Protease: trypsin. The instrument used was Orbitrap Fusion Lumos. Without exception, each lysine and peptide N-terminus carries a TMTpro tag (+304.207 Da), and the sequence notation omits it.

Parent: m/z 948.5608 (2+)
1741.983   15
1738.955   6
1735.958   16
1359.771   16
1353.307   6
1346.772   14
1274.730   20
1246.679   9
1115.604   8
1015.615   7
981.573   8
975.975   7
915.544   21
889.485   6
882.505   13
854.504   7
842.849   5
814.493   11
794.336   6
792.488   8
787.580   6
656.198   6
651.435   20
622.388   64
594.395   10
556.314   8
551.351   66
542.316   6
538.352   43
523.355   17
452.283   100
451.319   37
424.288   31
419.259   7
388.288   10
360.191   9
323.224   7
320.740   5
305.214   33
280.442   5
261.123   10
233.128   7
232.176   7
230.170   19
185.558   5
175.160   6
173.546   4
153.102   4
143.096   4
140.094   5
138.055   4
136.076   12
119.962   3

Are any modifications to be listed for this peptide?
No reportable modification.

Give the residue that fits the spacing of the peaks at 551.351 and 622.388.
Subtraction gives 71.037, which matches the residue mass of alanine (A) (71.037).

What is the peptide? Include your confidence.
FVAPYVTYLSK
Match confidence: 99%

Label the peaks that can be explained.
immonium Y	136.076
internal PY-CO	233.128
internal PY	261.123
intact tag	305.214
internal PYV	360.191
a1	424.288
y1	451.319
b1	452.283
a2	523.355
y2	538.352
b2	551.351
a3	594.395
b3	622.388
y3	651.435
y4	814.493
a5	854.504
b5	882.505
y5	915.544
b6	981.573
y8	1274.730

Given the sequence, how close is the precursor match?
The calculated m/z is 948.5600, so the error is +0.9 ppm.

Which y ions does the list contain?
y1, y2, y3, y4, y5 and y8.

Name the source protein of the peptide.
Fibronectin type III domain-containing protein 1 (Fndc1, A0A6I8MWX0), residues 1549 to 1559.

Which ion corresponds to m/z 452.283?
The signal at m/z 452.283 corresponds to b1, namely the first residue (F), charge 1+.